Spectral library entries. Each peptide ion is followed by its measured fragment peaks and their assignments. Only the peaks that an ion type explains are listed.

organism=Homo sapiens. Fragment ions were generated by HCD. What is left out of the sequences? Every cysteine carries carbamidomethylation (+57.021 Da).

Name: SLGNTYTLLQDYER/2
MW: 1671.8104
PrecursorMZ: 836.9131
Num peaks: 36
136.076 14 immonium Y
172.071 8 int. GN
173.129 84 a2
175.119 30 y1
198.088 4 int. NT-18
201.123 28 b2
216.098 11 int. NT
237.123 5 int. TY-28
240.134 7 b3-18
247.108 5 int. TY-18
255.109 11 int. GNT-18
258.145 7 b3
265.118 5 int. TY
273.119 18 int. GNT
285.155 4 int. LGN
304.161 10 y2
372.192 4 b4
455.225 5 b5-18
456.209 6 b5-17
467.225 57 y3
473.237 4 b5
582.252 32 y4
618.286 4 b6-18
619.273 5 b6-17
642.320 5 y10-18^2
692.299 11 y5-18
693.286 16 y5-17
710.310 58 y5
823.394 68 y6
936.479 52 y7
1037.526 100 y8
1182.576 4 y9-18
1200.591 39 y9
1301.636 16 y10
1455.683 6 y12-17
1472.712 11 y12
Match confidence: 0.99

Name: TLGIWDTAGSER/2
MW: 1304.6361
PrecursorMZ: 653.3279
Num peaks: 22
143.118 18 int. LG-28
158.092 3 y1-17
159.092 15 immonium W
171.113 3 int. LG
175.119 18 y1
187.144 100 a2
215.139 47 b2
217.082 3 int. DT
254.150 4 b3-18
272.160 71 b3
302.114 5 int. WD
431.187 4 y4-17
448.214 12 y4
452.694 5 y8-17^2
519.252 13 y5
620.300 47 y6
735.327 38 y7
903.394 5 y8-18
904.382 4 y8-17
921.406 97 y8
1034.489 9 y9
1091.511 63 y10
Match confidence: 0.99